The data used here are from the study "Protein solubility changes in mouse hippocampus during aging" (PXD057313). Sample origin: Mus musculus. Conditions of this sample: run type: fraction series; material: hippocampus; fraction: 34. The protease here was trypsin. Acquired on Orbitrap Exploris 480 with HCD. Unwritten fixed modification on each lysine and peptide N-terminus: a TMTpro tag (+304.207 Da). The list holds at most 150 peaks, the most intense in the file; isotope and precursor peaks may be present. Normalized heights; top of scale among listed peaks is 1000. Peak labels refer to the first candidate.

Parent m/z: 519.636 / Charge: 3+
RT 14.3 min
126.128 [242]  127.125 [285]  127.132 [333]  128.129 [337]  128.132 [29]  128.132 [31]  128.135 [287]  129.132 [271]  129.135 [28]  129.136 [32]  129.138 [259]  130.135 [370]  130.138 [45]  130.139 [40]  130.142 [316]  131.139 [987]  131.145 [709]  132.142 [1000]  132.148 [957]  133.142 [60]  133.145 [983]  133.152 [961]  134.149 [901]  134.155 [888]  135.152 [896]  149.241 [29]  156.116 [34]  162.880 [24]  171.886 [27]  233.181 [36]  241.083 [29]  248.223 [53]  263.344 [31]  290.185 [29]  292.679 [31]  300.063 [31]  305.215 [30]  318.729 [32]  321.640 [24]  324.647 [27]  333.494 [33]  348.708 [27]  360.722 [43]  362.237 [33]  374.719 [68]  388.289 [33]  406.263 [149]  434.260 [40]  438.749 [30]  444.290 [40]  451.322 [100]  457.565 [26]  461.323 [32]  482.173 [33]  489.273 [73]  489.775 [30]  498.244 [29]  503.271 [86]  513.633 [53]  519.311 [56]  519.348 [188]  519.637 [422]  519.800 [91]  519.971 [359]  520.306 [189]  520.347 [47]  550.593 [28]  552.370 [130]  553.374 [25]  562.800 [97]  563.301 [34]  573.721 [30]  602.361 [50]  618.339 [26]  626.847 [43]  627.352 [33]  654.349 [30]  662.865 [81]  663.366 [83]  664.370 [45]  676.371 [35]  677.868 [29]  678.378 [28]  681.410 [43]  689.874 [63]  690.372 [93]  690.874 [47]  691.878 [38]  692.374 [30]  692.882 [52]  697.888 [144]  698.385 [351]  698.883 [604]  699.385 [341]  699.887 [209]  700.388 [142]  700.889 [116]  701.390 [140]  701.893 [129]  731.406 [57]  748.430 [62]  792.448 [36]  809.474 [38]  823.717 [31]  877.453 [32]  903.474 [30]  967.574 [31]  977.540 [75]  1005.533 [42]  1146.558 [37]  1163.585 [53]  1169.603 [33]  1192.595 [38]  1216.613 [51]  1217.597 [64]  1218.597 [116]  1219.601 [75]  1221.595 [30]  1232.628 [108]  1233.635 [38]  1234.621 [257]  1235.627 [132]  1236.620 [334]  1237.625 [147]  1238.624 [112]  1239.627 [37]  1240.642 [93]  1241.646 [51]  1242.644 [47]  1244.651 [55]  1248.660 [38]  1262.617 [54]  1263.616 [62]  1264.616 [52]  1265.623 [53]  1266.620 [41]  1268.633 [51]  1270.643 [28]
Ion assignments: 451.322 y1; 552.370 y2; 681.410 y3; 809.474 y4; 461.323 b1; 748.430 b4; 374.719 b4++; 438.749 b5++; 1005.533 b6; 503.271 b6++; 792.448 y4-NH3; 602.361 b3-NH3; 731.406 b4-NH3; 977.540 a6; 513.633 precursor-H2O+++; 519.637 precursor+++; 305.215 intact tag; 126.128 tag reporter; 127.125 tag reporter; 127.132 tag reporter; 128.129 tag reporter; 128.132 tag reporter; 128.132 tag reporter; 128.135 tag reporter; 129.132 tag reporter; 129.135 tag reporter; 129.136 tag reporter; 129.138 tag reporter; 130.135 tag reporter; 130.138 tag reporter; 130.139 tag reporter; 130.142 tag reporter; 131.139 tag reporter; 131.145 tag reporter; 132.142 tag reporter; 132.148 tag reporter; 133.142 tag reporter; 133.145 tag reporter; 133.152 tag reporter; 134.149 tag reporter; 134.155 tag reporter; 135.152 tag reporter; 519.971 precursor+++ iso1; 520.306 precursor+++ iso2; 553.374 y2 iso1
Top candidate: RGTEQETK - very strong
Mods: only the fixed ones; Elemental formula: C53[13C]14H115N15[15N]4O22; Explained intensity: 66%; Bond coverage: 5 of 7; Organism: Mus musculus; Precursor neutral mass: 1555.886 Da; Order taken from the database: G2-E4